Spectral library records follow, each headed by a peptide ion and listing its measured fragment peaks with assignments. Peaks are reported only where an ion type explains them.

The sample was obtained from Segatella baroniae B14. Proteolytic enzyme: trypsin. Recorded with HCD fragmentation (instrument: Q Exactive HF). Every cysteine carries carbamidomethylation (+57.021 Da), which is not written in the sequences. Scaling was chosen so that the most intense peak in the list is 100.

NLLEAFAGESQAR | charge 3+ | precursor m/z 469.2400
102.055 12 imm. E
120.081 86 imm. F
159.077 8 internal GE-CO
175.119 22 y1
187.071 14 internal GE
191.118 7 internal AF-CO
200.139 37 a2
215.139 12 internal LE-CO
219.113 6 internal AF
228.134 17 b2
243.134 14 internal LE
246.156 12 y2
314.171 15 internal LEA
341.218 14 b3
357.185 7 y3-NH3
374.213 12 y3
461.246 81 y4
541.299 14 b5
572.283 7 y5-H2O
590.288 25 y5
629.299 15 y6-H2O
647.310 100 y6
718.346 43 y7
865.421 9 y8
936.450 9 y9
ID confidence: 0.99

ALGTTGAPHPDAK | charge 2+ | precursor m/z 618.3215
86.097 80 imm. L/I
110.072 16 imm. H
129.102 37 y1-H2O
130.086 20 y1-NH3
147.113 31 y1
157.134 100 a2
159.077 15 internal GT
185.128 46 b2
218.150 51 y2
242.150 18 b3
332.677 24 y6(2+)
430.229 81 y4
554.289 19 b7-H2O
664.344 99 y6
735.381 35 y7
792.401 56 y8
893.443 64 y9
994.491 14 y10
1033.500 18 y11-H2O
1051.517 81 y11
ID confidence: 0.99

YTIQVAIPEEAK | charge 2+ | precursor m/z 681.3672
101.071 3 imm. Q
136.076 14 imm. Y
147.113 2 y1
187.144 7 internal TI-CO
200.139 4 y2-H2O
215.139 3 internal TI
218.150 6 y2
227.102 6 internal PE
228.134 4 internal QV
237.123 18 a2
242.149 18 internal IQ
247.107 19 b2-H2O
265.118 20 b2
299.171 5 internal QVA
329.182 5 y3-H2O
341.217 4 internal IQV
343.197 6 internal TIQ
347.192 7 y3
356.144 14 internal PEE
360.191 13 b3-H2O
412.255 5 internal IQVA
427.182 13 internal PEEA
483.766 8 y9-H2O(2+)
506.260 5 b4
555.278 5 y5-H2O
573.287 100 y5
686.371 16 y6
757.408 36 y7
856.476 31 y8
966.525 2 y9-H2O
967.509 13 y9-NH3
984.535 12 y9
1097.618 5 y10
ID confidence: 0.99

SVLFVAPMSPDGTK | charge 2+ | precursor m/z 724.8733
120.081 16 imm. F
147.113 14 y1
159.113 24 a2
187.108 38 b2
300.192 42 b3
360.228 10 internal VLF
429.249 11 b4-H2O
447.261 15 b4
517.261 35 y5
604.294 19 y6
832.386 100 y8
903.423 67 y9
1002.491 33 y10
ID confidence: 0.99